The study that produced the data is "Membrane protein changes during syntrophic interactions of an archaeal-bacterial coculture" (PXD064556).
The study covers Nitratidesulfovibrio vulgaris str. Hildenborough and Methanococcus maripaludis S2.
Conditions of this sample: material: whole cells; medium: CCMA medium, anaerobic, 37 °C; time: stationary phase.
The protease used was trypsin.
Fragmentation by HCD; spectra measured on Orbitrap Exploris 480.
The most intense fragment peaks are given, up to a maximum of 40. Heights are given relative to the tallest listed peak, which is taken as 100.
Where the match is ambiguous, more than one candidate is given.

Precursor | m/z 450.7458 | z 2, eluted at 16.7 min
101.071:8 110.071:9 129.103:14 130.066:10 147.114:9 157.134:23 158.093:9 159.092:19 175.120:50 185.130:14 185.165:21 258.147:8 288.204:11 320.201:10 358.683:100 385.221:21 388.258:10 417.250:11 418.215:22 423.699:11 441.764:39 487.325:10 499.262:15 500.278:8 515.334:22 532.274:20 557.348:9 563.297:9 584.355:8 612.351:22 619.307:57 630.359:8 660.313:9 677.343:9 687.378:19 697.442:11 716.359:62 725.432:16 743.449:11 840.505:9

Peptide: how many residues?
Its length is 8 residues.

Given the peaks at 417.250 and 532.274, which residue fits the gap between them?
The two peaks differ by 115.024; this matches aspartate (D), residue mass 115.027.

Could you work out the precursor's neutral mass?
899.477 Da. Working: subtract the proton mass 1.00728 from the m/z, then multiply by 2.

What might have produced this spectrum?
1. LAPSDLER | firm

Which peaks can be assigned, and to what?
y1 at 175.120; y3 at 417.250; y4 at 532.274; y5 at 619.307; y6 at 716.359; y6^2+ at 358.683; b2 at 185.130; y1-NH3 at 158.093; a2 at 157.134
Probable second peptide in the scan: RKYDNWVLQK, charge 3, m/z 450.58; its peaks: y1 at 147.114; y3 at 388.258; y4 at 487.325; b4 at 563.297; b5 at 677.343